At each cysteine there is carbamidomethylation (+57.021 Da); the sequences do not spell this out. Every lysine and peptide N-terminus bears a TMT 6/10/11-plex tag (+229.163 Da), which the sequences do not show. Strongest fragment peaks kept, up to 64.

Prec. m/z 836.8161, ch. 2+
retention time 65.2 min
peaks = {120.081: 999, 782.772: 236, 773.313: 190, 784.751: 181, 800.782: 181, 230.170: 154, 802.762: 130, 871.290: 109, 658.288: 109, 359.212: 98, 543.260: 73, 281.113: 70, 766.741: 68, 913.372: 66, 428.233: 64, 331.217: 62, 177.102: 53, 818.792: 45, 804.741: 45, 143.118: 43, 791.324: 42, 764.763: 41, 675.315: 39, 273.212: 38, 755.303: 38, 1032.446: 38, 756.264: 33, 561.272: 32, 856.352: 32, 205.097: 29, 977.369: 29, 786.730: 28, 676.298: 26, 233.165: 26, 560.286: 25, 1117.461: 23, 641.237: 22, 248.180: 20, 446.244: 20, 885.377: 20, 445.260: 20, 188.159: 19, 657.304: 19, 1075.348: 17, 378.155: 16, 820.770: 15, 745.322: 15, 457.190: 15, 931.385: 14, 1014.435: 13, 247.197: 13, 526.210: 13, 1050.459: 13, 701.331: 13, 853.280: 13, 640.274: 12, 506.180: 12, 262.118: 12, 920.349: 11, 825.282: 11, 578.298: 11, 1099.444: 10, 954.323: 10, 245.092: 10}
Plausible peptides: {"ES(ph)DDDM(ox)GFGLFD": "confident"}
Mods: phosphorylation on S2 and oxidation on M6
Molecular formula: C65[13C]4H99N13[15N]O30PS
Theoretical neutral mass: 1671.6214 Da
Matched intensity: 56%
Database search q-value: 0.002
Stretches of unproven order: M6-G7, F8-L10, F11-D12
Fragment annotation: {"imm(F)": 120.081, "int(GF-28)": 177.102, "int(GF)": 205.097, "tag ion": 230.170, "int(GFG)": 262.118, "y2": 281.113, "a1": 331.217, "b1": 359.212, "b2-98": 428.233, "b2": 526.210, "b3-98": 543.260, "b3": 641.237, "b4-98": 658.288, "b4": 756.264, "b5-98": 773.313, "b5-18": 853.280, "b5": 871.290, "b6-98": 920.349, "b6-64": 954.323, "b7-98": 977.369, "b7": 1075.348}

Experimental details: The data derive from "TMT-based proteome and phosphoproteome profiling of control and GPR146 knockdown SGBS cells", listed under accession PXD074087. The analysed material came from Homo sapiens. Recorded for this sample: strain: SGBS; material: preadipocyte cells; extract: TiO2-enriched phosphopeptides; multiplexed conditions: control and GPR146 knockdown, 3 replicates each. Peptides were generated by digestion with trypsin. Mass spectrometer Orbitrap Fusion Lumos, fragmentation HCD.